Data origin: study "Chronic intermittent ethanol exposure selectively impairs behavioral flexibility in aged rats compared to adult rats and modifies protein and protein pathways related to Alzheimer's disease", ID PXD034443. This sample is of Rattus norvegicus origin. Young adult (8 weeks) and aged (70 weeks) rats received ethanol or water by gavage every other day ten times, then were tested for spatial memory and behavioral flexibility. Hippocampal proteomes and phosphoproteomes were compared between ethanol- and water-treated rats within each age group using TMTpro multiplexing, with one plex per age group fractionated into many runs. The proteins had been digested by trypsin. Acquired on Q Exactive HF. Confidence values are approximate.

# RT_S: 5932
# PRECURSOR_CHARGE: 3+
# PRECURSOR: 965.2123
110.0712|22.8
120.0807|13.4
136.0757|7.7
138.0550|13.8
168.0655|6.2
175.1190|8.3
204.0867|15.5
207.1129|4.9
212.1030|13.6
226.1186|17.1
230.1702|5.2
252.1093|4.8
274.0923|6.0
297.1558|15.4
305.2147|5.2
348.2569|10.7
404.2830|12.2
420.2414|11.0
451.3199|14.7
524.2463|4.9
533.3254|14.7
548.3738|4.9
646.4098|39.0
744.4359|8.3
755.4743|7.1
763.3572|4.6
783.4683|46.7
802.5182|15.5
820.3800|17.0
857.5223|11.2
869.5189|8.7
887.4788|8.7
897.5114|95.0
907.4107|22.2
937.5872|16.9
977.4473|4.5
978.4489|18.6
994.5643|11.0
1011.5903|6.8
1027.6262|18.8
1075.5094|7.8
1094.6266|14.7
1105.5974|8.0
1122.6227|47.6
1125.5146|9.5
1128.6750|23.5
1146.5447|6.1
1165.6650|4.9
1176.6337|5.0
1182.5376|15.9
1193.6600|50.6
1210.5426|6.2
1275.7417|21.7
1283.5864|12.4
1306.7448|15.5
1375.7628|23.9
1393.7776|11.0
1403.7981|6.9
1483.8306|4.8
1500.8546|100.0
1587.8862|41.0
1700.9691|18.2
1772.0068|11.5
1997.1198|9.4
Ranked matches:
* [TMTpro]-DIIHNPQALSPQFTGILQLLQSR (99%)
Modified residues: a TMTpro tag on the N-terminus; Elemental formula: C124[13C]7H214N34[15N]2O37; Calculated mass: 2892.6146 Da; Mass error: +0.2 ppm; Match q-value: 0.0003
Interpreted peaks:
| m/z | ion |
|---|---|
| 1500.8546 | y13 |
| 897.5114 | b5 |
| 1193.6600 | b8 |
| 1122.6227 | b7 |
| 783.4683 | b4 |
| 1587.8862 | y14 |
| 646.4098 | b3 |
| 1375.7628 | b10-H2O |
| 1128.6750 | y10 |
| 110.0712 | imm H |
| 1275.7417 | y11 |
| 1027.6262 | y9 |
| 1700.9691 | y15 |
| 226.1186 | int. PQ |
| 1306.7448 | b9 |
| 297.1558 | int. PQA |
| 533.3254 | b2 |
| 1094.6266 | a7 |
| 212.1030 | int. NP |
| 120.0807 | imm F |
| 1772.0068 | y16 |
| 857.5223 | y7 |
| 994.5643 | b6 |
| 420.2414 | b1 |
| 1393.7776 | b10 |
| 1997.1198 | y18 |
| 869.5189 | a5 |
| 744.4359 | y6 |
| 175.1190 | y1 |
| 1105.5974 | b7-NH3 |
| 755.4743 | a4 |
| 1403.7981 | y12 |
| 305.2147 | whole tag |
| 1176.6337 | b8-NH3 |
| 1165.6650 | a8 |
| 252.1093 | int. HN |
| 1483.8306 | y13-NH3 |